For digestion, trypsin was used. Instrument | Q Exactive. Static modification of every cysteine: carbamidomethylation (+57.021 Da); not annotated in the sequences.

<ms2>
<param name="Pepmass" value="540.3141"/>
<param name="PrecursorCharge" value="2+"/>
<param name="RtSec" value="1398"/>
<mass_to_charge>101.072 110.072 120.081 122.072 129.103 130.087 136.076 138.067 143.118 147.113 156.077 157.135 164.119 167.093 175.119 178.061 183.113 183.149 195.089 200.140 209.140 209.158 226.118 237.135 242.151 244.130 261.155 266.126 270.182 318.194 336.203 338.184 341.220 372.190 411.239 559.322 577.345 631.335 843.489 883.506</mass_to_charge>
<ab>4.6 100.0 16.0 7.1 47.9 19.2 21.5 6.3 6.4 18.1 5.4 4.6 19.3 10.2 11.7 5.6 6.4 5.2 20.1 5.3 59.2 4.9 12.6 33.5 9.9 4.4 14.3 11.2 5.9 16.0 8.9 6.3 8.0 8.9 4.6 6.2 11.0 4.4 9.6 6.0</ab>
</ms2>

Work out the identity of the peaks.
y1 +K at 147.11 | y2 +N at 261.16 | y6 at 631.34 | y8 +VL at 843.49 | b2 +HV at 237.14 | b3 +V at 336.20 | b6 +LGA at 577.35 | y1-H2O at 129.10 | y1-NH3 at 130.09 | y2-NH3 at 244.13 | y3-H2O at 372.19 | b3-H2O at 318.19 | a2 at 209.14 | LGA internal at 242.15 | VLG internal at 270.18 | VLGA internal at 341.22 | immonium H at 110.07

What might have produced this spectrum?
HVVLGAIENK
Estimated confidence: confident

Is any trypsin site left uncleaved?
No missed sites.

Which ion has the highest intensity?
At m/z 110.072: immonium H, corresponding to the immonium ion of histidine.